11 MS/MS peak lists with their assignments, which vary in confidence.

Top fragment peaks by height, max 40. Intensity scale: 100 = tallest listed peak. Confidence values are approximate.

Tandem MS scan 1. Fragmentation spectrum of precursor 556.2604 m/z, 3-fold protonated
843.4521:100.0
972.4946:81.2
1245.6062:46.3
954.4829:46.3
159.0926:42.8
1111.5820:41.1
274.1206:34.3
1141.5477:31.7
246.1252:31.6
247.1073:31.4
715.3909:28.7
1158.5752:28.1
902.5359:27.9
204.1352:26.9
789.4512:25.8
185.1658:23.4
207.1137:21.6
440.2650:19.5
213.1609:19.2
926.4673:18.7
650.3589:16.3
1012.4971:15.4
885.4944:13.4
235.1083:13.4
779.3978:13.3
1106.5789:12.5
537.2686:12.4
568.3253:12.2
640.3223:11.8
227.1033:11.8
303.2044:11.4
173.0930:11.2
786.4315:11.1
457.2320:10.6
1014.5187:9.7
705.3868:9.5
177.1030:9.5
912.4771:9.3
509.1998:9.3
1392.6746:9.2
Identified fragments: no ion series assigned
Rank 1: not identified
Precursor neutral mass: 1665.759 Da

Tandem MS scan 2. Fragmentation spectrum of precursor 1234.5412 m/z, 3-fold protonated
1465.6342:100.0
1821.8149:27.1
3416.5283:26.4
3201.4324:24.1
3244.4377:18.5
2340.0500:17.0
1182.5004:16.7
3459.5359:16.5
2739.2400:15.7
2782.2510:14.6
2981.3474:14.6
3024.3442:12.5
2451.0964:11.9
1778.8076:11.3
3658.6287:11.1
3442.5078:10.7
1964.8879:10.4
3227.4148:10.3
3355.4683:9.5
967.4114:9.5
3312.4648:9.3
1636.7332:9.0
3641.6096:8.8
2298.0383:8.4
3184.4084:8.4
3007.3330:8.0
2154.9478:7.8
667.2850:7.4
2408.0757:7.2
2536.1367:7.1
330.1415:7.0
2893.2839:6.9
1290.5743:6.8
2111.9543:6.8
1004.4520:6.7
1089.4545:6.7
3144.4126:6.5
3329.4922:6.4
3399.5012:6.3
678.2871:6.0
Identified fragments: y5 = 667.2850 | y7 = 967.4114 | y9 = 1182.5004 | y11 = 1465.6342 | y12 = 1636.7332 | y14 = 1821.8149 | y15++ = 1004.4520 | y16 = 2154.9478 | y18 = 2340.0500 | y21 = 2782.2510 | y23 = 3024.3442 | y25 = 3244.4377 | y27 = 3459.5359 | b3 = 330.1415 | b6 = 678.2871 | y19-NH3 = 2451.0964 | y22-NH3 = 2893.2839 | y23-NH3 = 3007.3330 | y25-NH3 = 3227.4148 | y26-NH3 = 3355.4683 | y27-NH3 = 3442.5078 | b9-NH3 = 1089.4545
Rank 1: NQSQGYNQWQQGQFWGQK(carb)PWSQHYHQGYY
Confidence: 0.90
PTMs: carbamylation on K18; Precursor error: -0.8 ppm; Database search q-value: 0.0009; Protein match: Heterogeneous nuclear ribonucleoprotein U (HNRNPU, Q00839); Precursor neutral mass: 3700.602 Da; Stretches of unproven order: N1-Q2, G5-Y6, N7-Q8, W9-Q11, G12-Q13, G16-Q17, P19-W20, S21-Q22, H23-Y24, H25-Y29

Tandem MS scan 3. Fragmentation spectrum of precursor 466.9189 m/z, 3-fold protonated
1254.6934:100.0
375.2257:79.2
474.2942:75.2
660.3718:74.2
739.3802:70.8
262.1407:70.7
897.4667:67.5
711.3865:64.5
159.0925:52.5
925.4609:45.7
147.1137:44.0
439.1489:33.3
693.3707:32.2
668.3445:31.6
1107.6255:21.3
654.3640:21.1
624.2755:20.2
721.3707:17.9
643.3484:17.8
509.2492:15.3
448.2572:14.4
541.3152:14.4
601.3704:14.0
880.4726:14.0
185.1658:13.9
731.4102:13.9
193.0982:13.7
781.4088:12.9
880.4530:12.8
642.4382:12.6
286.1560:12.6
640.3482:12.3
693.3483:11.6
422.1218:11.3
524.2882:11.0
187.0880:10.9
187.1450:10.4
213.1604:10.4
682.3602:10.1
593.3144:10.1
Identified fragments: no ion series assigned
Rank 1: no reliable match
Precursor neutral mass: 1397.735 Da

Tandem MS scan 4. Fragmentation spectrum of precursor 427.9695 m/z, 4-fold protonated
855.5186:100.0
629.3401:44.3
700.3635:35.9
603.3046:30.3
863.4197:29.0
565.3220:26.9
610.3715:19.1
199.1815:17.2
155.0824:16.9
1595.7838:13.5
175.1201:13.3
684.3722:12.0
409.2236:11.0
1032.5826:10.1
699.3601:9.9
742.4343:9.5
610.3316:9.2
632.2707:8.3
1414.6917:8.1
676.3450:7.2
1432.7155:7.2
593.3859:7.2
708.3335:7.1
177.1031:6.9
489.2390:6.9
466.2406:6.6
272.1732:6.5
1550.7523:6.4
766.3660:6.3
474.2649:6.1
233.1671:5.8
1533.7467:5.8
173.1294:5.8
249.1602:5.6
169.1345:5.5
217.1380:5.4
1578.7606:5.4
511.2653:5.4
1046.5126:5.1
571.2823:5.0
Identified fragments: y5 = 676.3450 | y8 = 1046.5126 | y11 = 1432.7155 | y12 = 1595.7838 | y11-H2O = 1414.6917 | y11-NH3++ = 708.3335 | y12-NH3 = 1578.7606 | a2 = 249.1602
Rank 1: LYKEELEQTYH(cam)AK
Confidence: 0.25
Alternative assignments: YFDTAVSRPGRGEPR selected as M+1 (prob. 0.05)
Another sequence also explains some of the peaks.
Precursor neutral mass: 1707.849 Da

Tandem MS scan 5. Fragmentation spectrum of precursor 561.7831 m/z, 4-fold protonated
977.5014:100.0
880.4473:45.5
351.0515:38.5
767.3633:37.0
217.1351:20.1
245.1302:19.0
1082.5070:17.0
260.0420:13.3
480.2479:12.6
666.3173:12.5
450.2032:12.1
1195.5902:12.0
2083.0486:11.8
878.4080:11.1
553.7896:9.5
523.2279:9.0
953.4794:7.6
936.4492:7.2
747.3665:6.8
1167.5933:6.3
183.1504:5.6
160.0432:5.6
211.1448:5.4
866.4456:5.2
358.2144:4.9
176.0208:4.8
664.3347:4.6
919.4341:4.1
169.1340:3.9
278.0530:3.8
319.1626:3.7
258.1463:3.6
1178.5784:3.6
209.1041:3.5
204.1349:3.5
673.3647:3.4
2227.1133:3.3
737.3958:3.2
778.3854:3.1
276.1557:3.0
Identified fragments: y1 = 204.1349 | y2 = 319.1626 | y3 = 450.2032 | y5 = 664.3347 | y6 = 778.3854 | y8 = 936.4492 | b2 = 209.1041 | b5 = 523.2279 | b10 = 1082.5070 | b11 = 1195.5902 | a11 = 1167.5933
Rank 1: HAAENPGKYNILGTNTIMDK(cam)
Confidence: 0.30
Alternative assignments: HAAENPGKYNILGTNTIMD(cam)K (prob. 0.10)
The peaks do not settle the modification site.
Precursor neutral mass: 2243.103 Da

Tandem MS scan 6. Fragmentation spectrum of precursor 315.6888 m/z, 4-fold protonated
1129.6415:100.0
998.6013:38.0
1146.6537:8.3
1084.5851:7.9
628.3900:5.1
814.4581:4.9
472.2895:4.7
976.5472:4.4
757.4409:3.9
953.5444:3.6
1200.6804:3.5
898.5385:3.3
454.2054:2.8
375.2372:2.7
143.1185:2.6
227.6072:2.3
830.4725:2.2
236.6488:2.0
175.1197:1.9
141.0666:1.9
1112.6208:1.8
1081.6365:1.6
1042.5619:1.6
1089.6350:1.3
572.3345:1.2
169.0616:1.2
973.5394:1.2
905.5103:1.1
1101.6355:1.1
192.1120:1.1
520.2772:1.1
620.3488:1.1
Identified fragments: y1 = 175.1197 | y3++ = 192.1120 | y4 = 520.2772 | y7 = 905.5103 | y8 = 976.5472 | y9 = 1089.6350 | y10 = 1146.6537 | a2 = 143.1185
Rank 1: LGLAK(cam)SIHHAR
Confidence: 0.65
Precursor neutral mass: 1258.726 Da

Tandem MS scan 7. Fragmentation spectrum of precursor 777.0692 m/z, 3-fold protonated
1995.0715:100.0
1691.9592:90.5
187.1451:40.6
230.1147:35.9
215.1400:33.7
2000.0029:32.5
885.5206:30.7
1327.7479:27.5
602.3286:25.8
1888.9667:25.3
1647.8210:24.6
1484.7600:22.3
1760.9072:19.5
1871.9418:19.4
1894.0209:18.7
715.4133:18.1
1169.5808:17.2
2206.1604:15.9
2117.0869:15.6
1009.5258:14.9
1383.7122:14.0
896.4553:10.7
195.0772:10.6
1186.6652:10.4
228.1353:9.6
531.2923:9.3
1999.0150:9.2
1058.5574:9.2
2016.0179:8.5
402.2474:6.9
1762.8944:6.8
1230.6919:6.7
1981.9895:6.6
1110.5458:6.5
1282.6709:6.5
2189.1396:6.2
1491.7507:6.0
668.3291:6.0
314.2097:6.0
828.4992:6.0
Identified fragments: y4 = 402.2474 | y5 = 531.2923 | y6 = 602.3286 | y7 = 715.4133 | y8 = 828.4992 | y9 = 885.5206 | y12 = 1230.6919 | y13 = 1327.7479 | b2 = 230.1147 | b19 = 1999.0150 | int(AGV) = 228.1353
Rank 1: TQTSDPAM(cam)LPTMIGLLAEAGVR
Confidence: 0.25
Alternative assignments: TQTSD(cam)PAMLPTMIGLLAEAGVR (prob. 0.10)
The peaks do not settle the modification site.
Precursor neutral mass: 2328.186 Da

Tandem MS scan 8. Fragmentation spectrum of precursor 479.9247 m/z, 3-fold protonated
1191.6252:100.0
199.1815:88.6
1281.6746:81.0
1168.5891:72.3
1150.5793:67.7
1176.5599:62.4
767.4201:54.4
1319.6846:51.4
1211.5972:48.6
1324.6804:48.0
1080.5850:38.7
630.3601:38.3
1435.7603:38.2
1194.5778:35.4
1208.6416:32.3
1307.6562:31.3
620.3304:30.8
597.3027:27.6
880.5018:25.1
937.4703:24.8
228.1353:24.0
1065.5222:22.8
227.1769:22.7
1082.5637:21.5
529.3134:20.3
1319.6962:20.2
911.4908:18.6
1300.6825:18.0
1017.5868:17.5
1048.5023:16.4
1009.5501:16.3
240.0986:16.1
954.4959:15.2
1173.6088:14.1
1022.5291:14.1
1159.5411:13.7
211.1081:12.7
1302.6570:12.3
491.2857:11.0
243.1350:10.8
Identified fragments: y4 = 491.2857 | y5 = 620.3304 | y7 = 954.4959 | y8 = 1082.5637 | y9 = 1211.5972 | y10 = 1324.6804 | b2 = 227.1769 | y7-NH3 = 937.4703 | y8-NH3 = 1065.5222 | y9-NH3 = 1194.5778 | y9-H2O++ = 597.3027 | y10-NH3 = 1307.6562 | a2 = 199.1815
Rank 1: LLEQYK(carb)EESKK
Confidence: 0.90
PTMs: carbamylation on K6; Precursor error: +0.8 ppm; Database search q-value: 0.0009; Protein match: Heterogeneous nuclear ribonucleoprotein U (HNRNPU, Q00839); Precursor neutral mass: 1436.752 Da; Stretches of unproven order: Y5-K6, E8-K11

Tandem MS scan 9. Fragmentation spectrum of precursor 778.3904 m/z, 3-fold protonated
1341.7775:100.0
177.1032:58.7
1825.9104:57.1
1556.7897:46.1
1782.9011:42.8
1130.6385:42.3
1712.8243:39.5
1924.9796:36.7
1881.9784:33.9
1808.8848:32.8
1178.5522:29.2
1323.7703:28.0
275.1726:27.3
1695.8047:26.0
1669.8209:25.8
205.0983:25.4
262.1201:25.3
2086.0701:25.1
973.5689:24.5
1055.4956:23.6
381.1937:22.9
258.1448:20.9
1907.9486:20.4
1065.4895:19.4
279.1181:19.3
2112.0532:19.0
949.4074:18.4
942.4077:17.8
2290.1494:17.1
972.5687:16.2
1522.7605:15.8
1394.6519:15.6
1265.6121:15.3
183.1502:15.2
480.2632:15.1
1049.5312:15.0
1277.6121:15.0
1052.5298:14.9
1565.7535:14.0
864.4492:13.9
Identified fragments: y2 = 275.1726 | y9 = 1049.5312 | y11 = 1265.6121 | y12 = 1394.6519 | y13 = 1565.7535 | y14 = 1712.8243 | y15 = 1825.9104 | y16 = 1924.9796 | b2 = 205.0983 | b3 = 262.1201 | y2-NH3 = 258.1448 | y15-NH3 = 1808.8848 | y16-NH3 = 1907.9486 | y18-NH3 = 2112.0532 | a2 = 177.1032
Rank 1: GFGFVLFK(carb)ESESVDKVMDQK
Confidence: 0.90
PTMs: carbamylation on K8; Precursor error: +3.6 ppm; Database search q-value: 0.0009; Protein match: Heterogeneous nuclear ribonucleoprotein D0 (HNRNPD, Q14103); Precursor neutral mass: 2332.149 Da; Stretches of unproven order: G1-F2, S10-E11, S12-D18, Q19-K20

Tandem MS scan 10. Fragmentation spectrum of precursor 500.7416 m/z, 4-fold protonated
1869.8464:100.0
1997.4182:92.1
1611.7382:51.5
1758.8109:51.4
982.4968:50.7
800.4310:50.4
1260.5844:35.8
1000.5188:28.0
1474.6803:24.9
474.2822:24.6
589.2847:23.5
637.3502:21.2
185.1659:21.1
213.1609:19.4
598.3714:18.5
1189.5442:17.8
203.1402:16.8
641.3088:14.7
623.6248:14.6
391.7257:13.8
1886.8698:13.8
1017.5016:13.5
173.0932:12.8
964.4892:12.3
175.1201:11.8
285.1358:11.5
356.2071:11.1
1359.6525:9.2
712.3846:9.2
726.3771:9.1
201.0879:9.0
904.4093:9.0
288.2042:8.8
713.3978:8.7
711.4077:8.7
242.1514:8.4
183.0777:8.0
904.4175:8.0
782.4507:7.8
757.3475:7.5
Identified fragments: no ion series assigned
Rank 1: no reliable match
Precursor neutral mass: 1998.937 Da

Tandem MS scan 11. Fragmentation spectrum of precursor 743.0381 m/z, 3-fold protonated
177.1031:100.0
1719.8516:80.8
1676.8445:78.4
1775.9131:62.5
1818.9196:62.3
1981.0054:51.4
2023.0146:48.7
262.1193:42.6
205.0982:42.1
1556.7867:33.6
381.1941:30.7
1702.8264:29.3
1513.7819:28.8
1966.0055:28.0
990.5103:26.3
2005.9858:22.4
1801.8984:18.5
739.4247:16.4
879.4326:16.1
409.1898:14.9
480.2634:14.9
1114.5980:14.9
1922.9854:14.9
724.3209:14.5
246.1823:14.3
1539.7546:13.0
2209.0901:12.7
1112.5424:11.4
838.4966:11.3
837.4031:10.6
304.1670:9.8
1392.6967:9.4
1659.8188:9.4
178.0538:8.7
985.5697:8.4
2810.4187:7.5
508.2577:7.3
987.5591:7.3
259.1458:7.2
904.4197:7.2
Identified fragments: no ion series assigned
Rank 1: no reliable match
Precursor neutral mass: 2226.092 Da

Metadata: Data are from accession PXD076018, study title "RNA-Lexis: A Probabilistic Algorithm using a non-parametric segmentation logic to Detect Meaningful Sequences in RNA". Sample: Homo sapiens. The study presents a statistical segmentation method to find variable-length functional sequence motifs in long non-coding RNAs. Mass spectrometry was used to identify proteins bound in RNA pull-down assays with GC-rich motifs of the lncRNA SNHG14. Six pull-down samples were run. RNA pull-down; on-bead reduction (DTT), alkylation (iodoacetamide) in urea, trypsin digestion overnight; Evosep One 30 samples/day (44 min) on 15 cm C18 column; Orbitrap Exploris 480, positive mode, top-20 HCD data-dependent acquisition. Protease: trypsin. Mass spectrometer: Orbitrap Exploris 480. Processing: isotope clusters collapsed and converted to charge 1; other peaks left as measured.